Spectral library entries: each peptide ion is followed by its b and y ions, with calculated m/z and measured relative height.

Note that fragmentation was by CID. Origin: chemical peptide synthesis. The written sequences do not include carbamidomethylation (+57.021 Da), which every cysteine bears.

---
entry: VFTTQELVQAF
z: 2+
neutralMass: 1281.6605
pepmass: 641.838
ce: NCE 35
peak_mz: [237.123,247.144,348.192,365.182,449.239,464.250,577.334,706.377,819.425,834.436,918.493,935.483,1046.552,1117.589]
h: [19,3,18,58,8,34,56,44,39,6,100,6,45,37]
ion: ["y2","b2","b3","y3","b4","y4","y5","y6","b7","y7","b8","y8","b9","b10"]

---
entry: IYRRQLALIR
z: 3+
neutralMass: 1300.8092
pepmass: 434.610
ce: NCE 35
peak_mz: [175.119,201.147,217.132,277.155,288.203,293.208,295.182,357.237,359.211,401.287,415.753,451.272,472.324,507.814,513.338,564.356,585.408,589.357,594.870,713.467]
h: [73,12,2,7,27,2,37,17,39,59,71,37,85,88,17,100,44,7,76,27]
ion: ["y1","y3++","b3++","b2","y2","y5++","b4++","y6++","b5++","y3","b6++","b7++","y4","b8++","y8++","b9++","y5","b4","y9++","y6"]

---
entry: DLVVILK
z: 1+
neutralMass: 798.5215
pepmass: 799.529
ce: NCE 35
peak_mz: [229.118,260.197,328.187,373.281,427.255,472.349,540.339,571.418,653.423,684.502]
h: [6,5,69,23,100,19,84,7,21,20]
ion: ["b2","y2","b3","y3","b4","y4","b5","y5","b6","y6"]

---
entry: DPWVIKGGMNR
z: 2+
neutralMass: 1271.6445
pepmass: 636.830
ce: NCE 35
peak_mz: [399.166,477.224,498.235,530.790,534.245,579.316,611.319,662.340,775.424,874.493]
h: [5,2,5,8,11,100,4,5,8,5]
ion: ["b3","y4","b4","y9++","y5","y10++","b5","y6","y7","y8"]

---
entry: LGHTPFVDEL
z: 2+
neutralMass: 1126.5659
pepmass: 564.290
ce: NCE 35
peak_mz: [261.145,308.172,376.171,376.708,409.219,434.222,475.240,498.743,506.272,507.748,622.308,653.341,719.361,752.409,820.409,867.436,996.479,1014.489]
h: [6,3,14,3,14,8,12,100,4,14,2,6,12,28,1,20,19,4]
ion: ["y2","b3","y3","b7++","b4","b8++","y4","b9++","b5","y9++","y5","b6","y6","b7","y7","b8","b9","y9"]

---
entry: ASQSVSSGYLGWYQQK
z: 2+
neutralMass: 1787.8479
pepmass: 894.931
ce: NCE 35
peak_mz: [403.230,473.235,560.267,566.293,615.301,647.299,658.817,704.321,708.351,751.867,752.373,809.394,815.897,859.413,867.384,922.478,980.468,1037.490,1085.542,1142.563,1223.569,1229.595,1316.627,1386.632,1415.695,1502.727,1514.691,1642.750]
h: [12,8,8,52,12,8,8,100,12,12,40,84,20,52,52,40,24,12,20,36,24,24,76,16,8,12,12,8]
ion: ["y3","b5","b6","y4","y10++","b7","y11++","b8","y12++","y13++","y5","y6","y14++","y15++","b9","y7","b10","b11","y8","y9","b12","y10","y11","b13","y12","y13","b14","b15"]

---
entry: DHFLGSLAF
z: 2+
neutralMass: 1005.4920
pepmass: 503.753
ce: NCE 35
peak_mz: [166.086,237.123,253.093,329.153,350.207,385.695,400.162,421.214,437.239,446.240,494.261,513.246,570.267,607.345,657.299,770.383,841.420]
h: [45,25,2,2,6,12,2,97,2,3,69,6,2,1,7,37,100]
ion: ["y1","y2","b2","b6++","y3","b7++","b3","b8++","y4","y8++","y5","b4","b5","y6","b6","b7","b8"]

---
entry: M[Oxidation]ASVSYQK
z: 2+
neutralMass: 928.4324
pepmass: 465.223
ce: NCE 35
peak_mz: [147.113,219.080,275.171,306.112,405.180,438.235,492.212,525.267,624.335,655.276,711.367,782.404,783.334]
h: [5,47,11,11,5,22,2,49,44,2,100,11,13]
ion: ["y1","b2","y2","b3","b4","y3","b5","y4","y5","b6","y6","y7","b7"]

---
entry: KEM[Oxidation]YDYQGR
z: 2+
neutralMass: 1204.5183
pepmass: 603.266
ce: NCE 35
peak_mz: [175.119,232.140,258.145,319.648,360.199,405.180,423.671,474.698,487.700,516.211,523.262,539.219,568.244,638.289,683.271,801.353,846.334,948.388,974.392,1031.414,1077.431]
h: [1,8,4,3,11,5,3,1,4,8,100,8,3,26,39,28,3,34,4,3,50]
ion: ["y1","y2","b2","y5++","y3","b3","b6++","y7++","b7++","b8++","y4","y8++","b4","y5","b5","y6","b6","y7","b7","b8","y8"]

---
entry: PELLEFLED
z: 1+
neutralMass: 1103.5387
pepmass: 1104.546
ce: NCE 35
peak_mz: [340.187,453.271,523.240,582.313,652.282,729.382,765.367,842.466,878.451,971.508]
h: [13,13,4,37,8,88,5,82,5,100]
ion: ["b3","b4","y4","b5","y5","b6","y6","b7","y7","b8"]

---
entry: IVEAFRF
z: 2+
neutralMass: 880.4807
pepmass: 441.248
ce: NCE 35
peak_mz: [166.086,213.160,322.187,335.171,342.202,358.708,384.706,413.239,469.256,540.293,669.336,716.409,768.404]
h: [13,36,3,2,8,10,3,7,10,16,100,13,5]
ion: ["y1","b2","y2","y5++","b3","b6++","y6++","b4","y3","y4","y5","b6","y6"]